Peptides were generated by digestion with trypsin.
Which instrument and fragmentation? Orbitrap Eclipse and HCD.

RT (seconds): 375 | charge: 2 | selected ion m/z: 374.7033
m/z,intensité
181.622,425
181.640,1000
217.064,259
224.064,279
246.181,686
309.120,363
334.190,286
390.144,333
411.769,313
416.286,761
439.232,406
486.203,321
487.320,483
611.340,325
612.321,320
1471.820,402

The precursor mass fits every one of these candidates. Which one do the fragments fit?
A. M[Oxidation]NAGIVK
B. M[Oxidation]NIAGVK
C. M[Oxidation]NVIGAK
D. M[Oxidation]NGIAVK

A - M[Oxidation]NAGIVK.

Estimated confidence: 99%
Fragment annotation: y2 246.181 | b4 390.144 | y4 416.286 | b5-CH4SO 439.232 | b5-NH3 486.203 | y5 487.320